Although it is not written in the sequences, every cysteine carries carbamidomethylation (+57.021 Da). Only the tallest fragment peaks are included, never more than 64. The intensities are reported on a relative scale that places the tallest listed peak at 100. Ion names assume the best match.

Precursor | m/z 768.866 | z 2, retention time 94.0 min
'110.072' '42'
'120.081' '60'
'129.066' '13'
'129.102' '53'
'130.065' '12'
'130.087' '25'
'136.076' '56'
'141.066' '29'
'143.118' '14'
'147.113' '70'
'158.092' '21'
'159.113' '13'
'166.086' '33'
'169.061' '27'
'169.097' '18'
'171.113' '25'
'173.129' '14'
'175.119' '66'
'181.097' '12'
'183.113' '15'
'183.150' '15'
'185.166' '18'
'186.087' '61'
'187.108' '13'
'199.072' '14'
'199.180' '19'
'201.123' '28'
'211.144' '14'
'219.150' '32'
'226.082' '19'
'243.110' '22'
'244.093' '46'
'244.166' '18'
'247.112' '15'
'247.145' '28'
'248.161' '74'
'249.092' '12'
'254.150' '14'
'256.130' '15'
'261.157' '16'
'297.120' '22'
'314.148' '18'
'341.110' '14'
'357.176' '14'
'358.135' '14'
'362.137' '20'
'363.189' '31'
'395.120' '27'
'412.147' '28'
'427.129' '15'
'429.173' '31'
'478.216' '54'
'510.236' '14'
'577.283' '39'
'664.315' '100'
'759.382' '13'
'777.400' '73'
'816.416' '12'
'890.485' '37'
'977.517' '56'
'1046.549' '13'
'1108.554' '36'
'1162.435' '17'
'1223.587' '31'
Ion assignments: [(664.315, "y6"), (248.161, "y2"), (777.400, "y7"), (147.113, "y1"), (186.087, "b2"), (977.517, "y9"), (478.216, "y4"), (129.102, "y1-H2O"), (244.093, "internal QD"), (577.283, "y5"), (890.485, "y8"), (1108.554, "y10"), (1223.587, "y11"), (429.173, "b4"), (363.189, "y3"), (412.147, "b4-NH3"), (201.123, "internal SL"), (169.061, "b2-NH3"), (130.087, "y1-NH3"), (243.110, "internal NQ"), (297.120, "b3-NH3"), (158.092, "a2"), (169.097, "internal SV-H2O"), (314.148, "b3"), (183.113, "internal SL-H2O"), (358.135, "internal NQD"), (173.129, "internal SL-CO"), (187.108, "internal SV"), (159.113, "internal SV-CO")]
Ranked matches:
1) ANQDMSLLSVDDTK - firm, 99%
Modified residues: none
Calculated mass: 1535.7137 Da
Cleavages seen: 12 of 13
Protein's organism: Caenorhabditis elegans
Stretches of unproven order: A1-N2

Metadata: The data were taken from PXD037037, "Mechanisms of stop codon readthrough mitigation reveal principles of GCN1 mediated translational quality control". Species in the dataset: Caenorhabditis elegans and Homo sapiens. The proteins had been digested by trypsin. The measurements used Q Exactive HF as the mass spectrometer and HCD for fragmentation.